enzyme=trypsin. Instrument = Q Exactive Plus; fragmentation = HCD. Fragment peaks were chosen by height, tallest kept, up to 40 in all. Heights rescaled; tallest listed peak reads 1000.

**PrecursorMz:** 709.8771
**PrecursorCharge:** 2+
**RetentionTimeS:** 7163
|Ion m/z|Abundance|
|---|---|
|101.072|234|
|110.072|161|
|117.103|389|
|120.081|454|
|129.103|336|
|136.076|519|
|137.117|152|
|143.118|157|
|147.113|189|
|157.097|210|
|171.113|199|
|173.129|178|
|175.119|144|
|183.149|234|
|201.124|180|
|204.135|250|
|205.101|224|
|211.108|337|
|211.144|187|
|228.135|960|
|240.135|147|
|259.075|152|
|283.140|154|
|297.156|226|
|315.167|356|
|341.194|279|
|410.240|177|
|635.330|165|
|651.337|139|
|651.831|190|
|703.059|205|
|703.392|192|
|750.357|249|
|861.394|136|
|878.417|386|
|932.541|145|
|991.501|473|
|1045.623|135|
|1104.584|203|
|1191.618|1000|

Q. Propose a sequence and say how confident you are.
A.
1. VQSLLQDFFHGK [99%]

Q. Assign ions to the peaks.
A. 101.072 -> imm(Q), 110.072 -> imm(H), 120.081 -> imm(F), 129.103 -> y1-18, 147.113 -> y1, 173.129 -> internal SL-28, 201.124 -> internal SL, 204.135 -> y2, 211.108 -> b2-17, 228.135 -> b2, 297.156 -> b3-18, 315.167 -> b3, 341.194 -> y3, 410.240 -> b4-18, 635.330 -> y5, 651.337 -> y11-18(2+), 651.831 -> y11-17(2+), 750.357 -> y6, 861.394 -> y7-17, 878.417 -> y7, 991.501 -> y8, 1104.584 -> y9, 1191.618 -> y10

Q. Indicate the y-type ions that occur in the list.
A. y1, y2, y3, y5, y6, y7, y8, y9 and y10.

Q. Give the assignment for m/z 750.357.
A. The identity of the m/z 750.357 peak is y6: the last 6 residues (DFFHGK), charge 1+.

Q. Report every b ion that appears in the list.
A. b2 and b3.

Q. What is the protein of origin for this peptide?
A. Major heat shock 70 kDa protein Ab (Hsp70Ab, P02825), residues 344 to 355 (not unique: other genes encoding it, 1).